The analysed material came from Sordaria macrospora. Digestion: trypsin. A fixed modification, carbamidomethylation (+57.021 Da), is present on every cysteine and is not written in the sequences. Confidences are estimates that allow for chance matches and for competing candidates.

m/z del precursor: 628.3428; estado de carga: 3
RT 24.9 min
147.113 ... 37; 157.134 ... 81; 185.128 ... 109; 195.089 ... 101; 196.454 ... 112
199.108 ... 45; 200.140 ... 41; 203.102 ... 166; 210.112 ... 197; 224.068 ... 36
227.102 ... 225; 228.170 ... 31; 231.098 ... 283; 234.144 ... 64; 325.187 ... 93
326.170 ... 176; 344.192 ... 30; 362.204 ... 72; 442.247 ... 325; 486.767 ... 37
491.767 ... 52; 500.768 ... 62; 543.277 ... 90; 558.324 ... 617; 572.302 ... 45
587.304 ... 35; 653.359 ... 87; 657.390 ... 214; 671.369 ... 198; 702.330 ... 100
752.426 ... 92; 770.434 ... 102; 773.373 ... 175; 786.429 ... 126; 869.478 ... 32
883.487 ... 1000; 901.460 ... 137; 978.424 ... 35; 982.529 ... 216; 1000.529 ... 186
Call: TEVKEDAKVPEVPVQSK (99%)
Modified residues: none | Elemental formula: C82H139N21O29 | Theoretical neutral mass: 1882.0048 Da | Precursor mass error: +1.0 ppm | Explained intensity: 73% | Bonds covered: 12 of 16 | Species: Sordaria macrospora | Neutral mass: 1882.007 Da
What each peak is:
883.49: y8
558.32: y5
442.25: y8^2
231.10: b2
227.10: PE internal
657.39: y6
1000.53: b9
326.17: VPE internal
773.37: b7
203.10: a2
901.46: b8
786.43: y7
702.33: b6
325.19: PVQ internal
362.20: y3
234.14: y2
500.77: b9^2
491.77: b9-H2O^2
199.11: PE-CO internal
200.14: AK internal
147.11: y1
587.30: b5
228.17: VK internal
344.19: y3-H2O